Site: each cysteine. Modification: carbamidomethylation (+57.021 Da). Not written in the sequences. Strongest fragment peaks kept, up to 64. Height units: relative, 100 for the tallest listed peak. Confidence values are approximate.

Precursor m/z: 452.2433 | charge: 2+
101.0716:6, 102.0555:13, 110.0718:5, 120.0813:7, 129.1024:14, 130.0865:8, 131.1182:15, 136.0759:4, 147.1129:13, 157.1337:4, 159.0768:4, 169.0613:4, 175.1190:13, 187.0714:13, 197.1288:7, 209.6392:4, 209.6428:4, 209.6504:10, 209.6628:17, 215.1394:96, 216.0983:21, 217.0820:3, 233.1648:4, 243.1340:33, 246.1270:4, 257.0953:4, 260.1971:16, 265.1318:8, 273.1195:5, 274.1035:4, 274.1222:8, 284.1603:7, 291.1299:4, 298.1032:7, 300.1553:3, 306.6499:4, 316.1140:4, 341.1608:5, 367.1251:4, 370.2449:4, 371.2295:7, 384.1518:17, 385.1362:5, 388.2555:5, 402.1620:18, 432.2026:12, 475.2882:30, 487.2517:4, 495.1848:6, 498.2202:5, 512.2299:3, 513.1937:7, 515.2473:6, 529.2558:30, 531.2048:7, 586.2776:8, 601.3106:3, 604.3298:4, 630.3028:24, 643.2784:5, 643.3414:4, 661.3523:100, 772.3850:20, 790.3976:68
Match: IEGESQIK [99%]
Calculated monoisotopic mass: 902.4709 Da; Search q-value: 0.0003; Precursor neutral mass: 902.472 Da
Fragment annotation:
y1 147.1129
y2 260.1971
y3 388.2555
y4 475.2882
y5 604.3298
y6 661.3523
y7 790.3976
b2 243.1340
b3 300.1553
y1-18 129.1024
y1-17 130.0865
y3-18 370.2449
y3-17 371.2295
y6-18 643.3414
y7-18 772.3850
b5-18 498.2202
a2 215.1394
internal EG-28 159.0768
internal EG-18 169.0613
internal EG 187.0714
internal SQ 216.0983
internal ES 217.0820
internal GES 274.1035
internal EGE-18 298.1032
internal EGE 316.1140
internal GESQ 402.1620
imm. Q 101.0716
imm. E 102.0555

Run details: organism=Macrostomum lignano. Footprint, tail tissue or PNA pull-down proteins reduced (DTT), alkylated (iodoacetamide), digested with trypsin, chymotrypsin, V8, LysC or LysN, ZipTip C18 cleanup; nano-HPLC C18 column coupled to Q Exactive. Sample conditions: strain: DV1; material: tail tissue; extract: deglycosylated. Enzyme used for proteolysis: trypsin. The peptide ions were fragmented by HCD; the mass spectrometer was Q Exactive.